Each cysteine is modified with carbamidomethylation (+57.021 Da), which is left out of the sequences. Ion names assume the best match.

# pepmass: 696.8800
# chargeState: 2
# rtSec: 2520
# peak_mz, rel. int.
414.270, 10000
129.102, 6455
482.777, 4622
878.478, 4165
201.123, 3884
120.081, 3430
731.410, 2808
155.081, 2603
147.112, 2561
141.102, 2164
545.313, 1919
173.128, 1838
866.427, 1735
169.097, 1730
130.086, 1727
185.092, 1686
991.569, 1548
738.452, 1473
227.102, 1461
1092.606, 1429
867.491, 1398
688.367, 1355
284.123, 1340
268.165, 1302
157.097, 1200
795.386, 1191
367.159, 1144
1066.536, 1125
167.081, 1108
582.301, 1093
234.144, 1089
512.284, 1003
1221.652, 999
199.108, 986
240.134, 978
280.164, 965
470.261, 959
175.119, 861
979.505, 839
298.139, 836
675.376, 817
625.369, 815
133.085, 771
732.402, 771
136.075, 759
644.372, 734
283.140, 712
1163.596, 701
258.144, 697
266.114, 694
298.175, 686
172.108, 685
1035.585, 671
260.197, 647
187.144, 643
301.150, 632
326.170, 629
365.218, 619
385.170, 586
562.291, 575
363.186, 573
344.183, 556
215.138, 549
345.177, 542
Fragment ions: Imm-F at 120.081, y1-H2O at 129.102, y1-NH3 at 130.086, y1 at 147.112, b1 at 172.108, y2 at 260.197, int. PGL at 268.165, b2-H2O at 283.140, b2-NH3 at 284.123, b2 at 301.150, int. ETL-H2O at 326.170, int. ETL at 344.183, b3-NH3 at 385.170, y4 at 414.270, y5 at 545.313, y6 at 644.372, precursor-NH3++ at 688.367, y7 at 731.410, y8 at 878.478, y9 at 991.569, y10 at 1092.606, y11 at 1221.652
Hits:
1. [+43.0058]-KETLFSVMPGLK (almost certain)
PTMs: carbamylation on the N-terminus
Precursor error: -2.0 ppm
Explained intensity: 48%
Bond coverage: 10 of 11
Protein: Inter-alpha-trypsin inhibitor heavy chain H4 (ITIH4, Q14624)
Residues: 815-826
Observed mass: 1391.745 Da
Residues the ladder does not order: P9-G10

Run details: Species sampled: Homo sapiens. Conditions of this sample: material: urine; clinical group: healthy; extract: protein fraction (ultrafiltration retentate, digested); fraction: fraction 3-5; method: LC-MS/MS, Q Exactive. For these spectra the fragmentation method was HCD.